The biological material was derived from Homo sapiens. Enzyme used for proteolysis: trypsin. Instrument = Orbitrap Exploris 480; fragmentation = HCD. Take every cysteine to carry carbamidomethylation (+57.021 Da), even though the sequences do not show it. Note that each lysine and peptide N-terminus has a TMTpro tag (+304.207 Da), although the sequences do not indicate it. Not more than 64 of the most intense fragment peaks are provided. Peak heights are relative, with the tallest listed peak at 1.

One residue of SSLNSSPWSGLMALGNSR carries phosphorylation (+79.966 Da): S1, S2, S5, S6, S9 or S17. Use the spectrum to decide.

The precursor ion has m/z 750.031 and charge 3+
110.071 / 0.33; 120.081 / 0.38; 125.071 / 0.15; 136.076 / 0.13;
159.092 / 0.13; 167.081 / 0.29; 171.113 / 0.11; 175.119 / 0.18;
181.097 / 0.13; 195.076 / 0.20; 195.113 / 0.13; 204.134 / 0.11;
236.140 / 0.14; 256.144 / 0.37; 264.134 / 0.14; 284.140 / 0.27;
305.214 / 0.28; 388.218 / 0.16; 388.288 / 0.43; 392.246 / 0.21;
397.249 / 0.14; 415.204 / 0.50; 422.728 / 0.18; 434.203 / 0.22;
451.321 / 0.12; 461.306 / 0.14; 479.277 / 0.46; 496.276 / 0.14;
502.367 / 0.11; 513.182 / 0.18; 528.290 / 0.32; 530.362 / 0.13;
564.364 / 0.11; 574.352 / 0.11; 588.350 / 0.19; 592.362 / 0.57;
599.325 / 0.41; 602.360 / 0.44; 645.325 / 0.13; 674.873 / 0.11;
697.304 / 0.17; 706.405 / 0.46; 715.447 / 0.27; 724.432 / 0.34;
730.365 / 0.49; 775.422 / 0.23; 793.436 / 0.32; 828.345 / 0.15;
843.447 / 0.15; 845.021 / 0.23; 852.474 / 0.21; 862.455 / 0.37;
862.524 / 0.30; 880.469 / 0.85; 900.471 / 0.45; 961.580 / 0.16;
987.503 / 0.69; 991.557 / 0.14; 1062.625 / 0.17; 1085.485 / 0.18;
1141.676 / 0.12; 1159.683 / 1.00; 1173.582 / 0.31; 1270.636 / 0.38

The evidence from y4 at 513.182, y6 at 697.304 and y7 at 828.345 fits S17 and not S9. Placement on S17 fits y4 at 513.182, b6 at 880.469 and y10 at 1085.485; placement on S6 does not. For y4 at 513.182, b5 at 793.436 and b6 at 880.469, S17 gives a match and placement on S5 gives none. It sits on S17: SSLNSSPWSGLMALGNS[+79.9663]R.

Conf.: almost certain
Peak annotations: 880.469 b6, 987.503 y10-H3PO4, 592.362 b3, 415.204 y4-H3PO4, 730.365 y7-H3PO4, 479.277 b2, 706.405 b4, 900.471 y9-H3PO4, 599.325 y6-H3PO4, 1270.636 y12-H3PO4, 862.455 b6-H2O, 256.144 internal PW-CO, 793.436 b5, 528.290 y5-H3PO4, 1173.582 y11-H3PO4, 305.214 tag ion, 284.140 internal PW, 775.422 b5-H2O, 392.246 b1, 852.474 a6, 175.119 y1, 513.182 y4, 1085.485 y10, 697.304 y6, 828.345 y7, 843.447 y8-H3PO4, 159.092 imm. W, 564.364 a3, 574.352 b3-H2O, 171.113 internal GL